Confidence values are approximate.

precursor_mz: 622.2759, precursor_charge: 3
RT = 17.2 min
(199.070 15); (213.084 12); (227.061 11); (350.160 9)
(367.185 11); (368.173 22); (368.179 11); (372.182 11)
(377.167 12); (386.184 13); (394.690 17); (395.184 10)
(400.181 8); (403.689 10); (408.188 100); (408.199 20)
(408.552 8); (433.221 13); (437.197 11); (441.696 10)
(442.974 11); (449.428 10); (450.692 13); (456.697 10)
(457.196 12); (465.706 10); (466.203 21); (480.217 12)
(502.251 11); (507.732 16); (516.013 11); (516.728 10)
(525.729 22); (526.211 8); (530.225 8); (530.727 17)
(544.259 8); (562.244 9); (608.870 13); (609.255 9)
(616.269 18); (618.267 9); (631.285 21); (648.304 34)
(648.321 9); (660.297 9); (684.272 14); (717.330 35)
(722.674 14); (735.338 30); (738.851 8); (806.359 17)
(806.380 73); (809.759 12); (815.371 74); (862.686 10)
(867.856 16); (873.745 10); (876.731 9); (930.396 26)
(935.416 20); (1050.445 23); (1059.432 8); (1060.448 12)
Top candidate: ERFSQSAEDPSSSHMGI
Match probability: 99%
Molecular formula: C76H117N23O30S; Mass error: +0.1 ppm; Share of listed intensity explained: 56%; Bond coverage: 8 of 16; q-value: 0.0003; Species: Mus musculus; Measured neutral mass: 1863.806 Da
Identified fragments: 368.173 -> b6(2+), 394.690 -> b7-H2O(2+), 395.184 -> b7-NH3(2+), 403.689 -> b7(2+), 408.188 -> y8(2+), 433.221 -> b3, 456.697 -> y9-H2O(2+), 465.706 -> y9(2+), 516.728 -> b9-H2O(2+), 525.729 -> b9(2+), 530.225 -> y10(2+), 544.259 -> y5, 609.255 -> y12(2+), 616.269 -> precursor-H2O(3+), 631.285 -> y6, 648.304 -> b5, 717.330 -> b6-H2O, 735.338 -> b6, 806.380 -> b7, 815.371 -> y8, 930.396 -> y9, 935.416 -> b8, 1050.445 -> b9, 1059.432 -> y10

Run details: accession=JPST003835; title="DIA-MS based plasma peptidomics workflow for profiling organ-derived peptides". The sample analysed here came from Mus musculus. Recorded for this sample: material: muscle; extract: endogenous peptide extract. Enzyme: none (no digestion step). Data acquired on timsTOF HT.